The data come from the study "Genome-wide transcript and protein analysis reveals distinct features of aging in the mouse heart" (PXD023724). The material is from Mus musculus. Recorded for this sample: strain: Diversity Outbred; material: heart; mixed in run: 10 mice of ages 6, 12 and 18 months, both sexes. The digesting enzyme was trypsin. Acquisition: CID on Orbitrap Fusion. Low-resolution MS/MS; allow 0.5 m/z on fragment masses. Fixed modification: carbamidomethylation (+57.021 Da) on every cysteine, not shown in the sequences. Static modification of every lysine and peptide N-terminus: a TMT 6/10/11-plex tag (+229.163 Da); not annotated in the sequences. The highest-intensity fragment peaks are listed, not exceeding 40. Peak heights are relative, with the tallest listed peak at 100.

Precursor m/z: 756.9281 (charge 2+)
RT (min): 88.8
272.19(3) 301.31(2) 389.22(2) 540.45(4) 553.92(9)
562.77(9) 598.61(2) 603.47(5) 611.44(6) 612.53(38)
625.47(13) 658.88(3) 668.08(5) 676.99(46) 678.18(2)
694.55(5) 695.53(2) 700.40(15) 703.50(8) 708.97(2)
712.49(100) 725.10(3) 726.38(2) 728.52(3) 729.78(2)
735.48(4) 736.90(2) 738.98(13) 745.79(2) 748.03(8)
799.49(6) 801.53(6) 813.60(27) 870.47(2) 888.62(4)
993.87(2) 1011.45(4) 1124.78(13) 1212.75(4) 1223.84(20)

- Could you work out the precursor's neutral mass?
  1511.842 Da, which is the difference m/z − 1.00728 multiplied by 2.

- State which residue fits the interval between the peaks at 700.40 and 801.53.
  Peak-to-peak difference 101.13; matches threonine (T), residue mass 101.05.

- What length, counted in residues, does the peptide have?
  Number of residues: 13.

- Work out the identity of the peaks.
  - y4+, 389.22
- y6+, 603.47
- y7+, 700.40
- y8+, 801.53
- y9+, 888.62
- y12+, 1212.75
- b1+, 301.31
- b4+, 625.47
- b5+, 712.49
- b6+, 813.60
- b9+, 1124.78
- b10+, 1223.84
- y3-H2O+, 272.19
- y9-H2O+, 870.47
- b5-H2O+, 694.55
- b5-NH3+, 695.53
- precursor-H2O++, 748.03

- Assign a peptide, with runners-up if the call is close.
  APQVSTPTLVEAA
Chance of being right: 0.99

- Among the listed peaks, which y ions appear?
  y4, y6, y7, y8, y9 and y12.

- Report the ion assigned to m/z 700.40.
  m/z 700.40 is assigned as y7+, that is, the last 7 residues (PTLVEAA), charge 1+.